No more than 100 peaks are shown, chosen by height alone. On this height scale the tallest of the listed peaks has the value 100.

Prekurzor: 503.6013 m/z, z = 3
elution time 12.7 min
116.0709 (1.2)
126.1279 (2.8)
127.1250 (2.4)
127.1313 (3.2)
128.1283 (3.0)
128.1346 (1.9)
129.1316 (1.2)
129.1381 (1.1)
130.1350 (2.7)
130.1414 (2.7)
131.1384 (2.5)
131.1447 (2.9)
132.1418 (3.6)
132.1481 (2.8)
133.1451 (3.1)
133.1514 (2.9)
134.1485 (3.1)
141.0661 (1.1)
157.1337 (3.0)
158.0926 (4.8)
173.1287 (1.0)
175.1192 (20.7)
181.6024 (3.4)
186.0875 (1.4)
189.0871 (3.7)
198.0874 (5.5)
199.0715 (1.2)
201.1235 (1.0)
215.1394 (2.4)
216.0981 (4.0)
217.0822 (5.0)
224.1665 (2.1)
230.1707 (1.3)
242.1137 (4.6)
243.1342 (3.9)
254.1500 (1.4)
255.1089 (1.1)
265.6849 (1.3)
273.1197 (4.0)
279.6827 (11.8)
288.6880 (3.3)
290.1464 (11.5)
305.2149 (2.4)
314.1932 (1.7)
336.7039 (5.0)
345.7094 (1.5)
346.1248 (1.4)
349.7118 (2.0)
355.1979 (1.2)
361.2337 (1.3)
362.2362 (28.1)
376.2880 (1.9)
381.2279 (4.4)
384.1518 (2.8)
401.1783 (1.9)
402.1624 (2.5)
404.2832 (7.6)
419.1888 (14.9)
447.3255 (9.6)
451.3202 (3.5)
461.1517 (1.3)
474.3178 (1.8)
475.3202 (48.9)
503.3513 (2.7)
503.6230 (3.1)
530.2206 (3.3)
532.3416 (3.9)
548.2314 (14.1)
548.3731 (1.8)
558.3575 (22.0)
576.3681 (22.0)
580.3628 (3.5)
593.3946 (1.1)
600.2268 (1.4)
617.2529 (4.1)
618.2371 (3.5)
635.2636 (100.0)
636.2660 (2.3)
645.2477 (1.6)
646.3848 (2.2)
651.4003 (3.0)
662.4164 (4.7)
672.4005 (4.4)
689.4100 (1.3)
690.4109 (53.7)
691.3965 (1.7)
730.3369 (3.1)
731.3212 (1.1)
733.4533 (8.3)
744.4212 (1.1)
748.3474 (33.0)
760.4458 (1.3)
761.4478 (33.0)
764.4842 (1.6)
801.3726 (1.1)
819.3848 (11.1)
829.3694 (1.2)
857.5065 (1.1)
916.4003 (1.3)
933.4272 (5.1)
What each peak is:
* 175.12 = y(1)
* 290.15 = y(2)
* 419.19 = y(3)
* 548.23 = y(4)
* 635.26 = y(5)
* 748.35 = y(6)
* 819.38 = y(7)
* 933.43 = y(8)
* 362.24 = b(1)
* 475.32 = b(2)
* 576.37 = b(3)
* 690.41 = b(4)
* 761.45 = b(5)
* 158.09 = y(1)-NH3
* 273.12 = y(2)-NH3
* 401.18 = y(3)-H2O
* 402.16 = y(3)-NH3
* 530.22 = y(4)-H2O
* 617.25 = y(5)-H2O
* 618.24 = y(5)-NH3
* 730.34 = y(6)-H2O
* 731.32 = y(6)-NH3
* 801.37 = y(7)-H2O
* 916.40 = y(8)-NH3
* 558.36 = b(3)-H2O
* 672.40 = b(4)-H2O
* 744.42 = b(5)-NH3
* 857.51 = b(6)-NH3
* 447.33 = a(2)
* 548.37 = a(3)
* 662.42 = a(4)
* 733.45 = a(5)
* 173.13 = int(LS-CO)
* 186.09 = int(NA)
* 189.09 = int(SE-CO)
* 198.09 = int(TN-H2O)
* 199.07 = int(SE-H2O)
* 201.12 = int(LS)
* 215.14 = int(IT)
* 216.10 = int(TN)
* 217.08 = int(SE)
* 346.12 = int(SEE)
* 461.15 = int(SEED)
* 305.21 = cleaved tag
* 126.13 = reporter ion
* 127.13 = reporter ion
* 127.13 = reporter ion
* 128.13 = reporter ion
* 128.13 = reporter ion
* 129.13 = reporter ion
* 129.14 = reporter ion
* 130.14 = reporter ion
* 130.14 = reporter ion
* 131.14 = reporter ion
* 131.14 = reporter ion
* 132.14 = reporter ion
* 132.15 = reporter ion
* 133.15 = reporter ion
* 133.15 = reporter ion
* 134.15 = reporter ion
* 636.27 = y(5) 13C
ID: [TMTpro]-GITNALSEEDR (very strong, 99%)
Theoretical neutral mass: 1507.7803 Da | Backbone bonds with an ion: 10 of 10 | Source protein: Bifunctional glutamate/proline--tRNA ligase (Eprs1, Q8CGC7)

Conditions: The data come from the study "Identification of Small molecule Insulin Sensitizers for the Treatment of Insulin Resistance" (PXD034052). This sample is of Mus musculus origin. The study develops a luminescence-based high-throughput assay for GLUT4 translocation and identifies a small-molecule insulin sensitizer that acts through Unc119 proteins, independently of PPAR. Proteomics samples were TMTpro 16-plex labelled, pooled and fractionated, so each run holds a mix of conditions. Sample conditions: multiplex: pooled TMTpro-16plex channels of mixed experimental conditions. Digestion: trypsin. Fragmentation by HCD; spectra measured on Orbitrap Eclipse.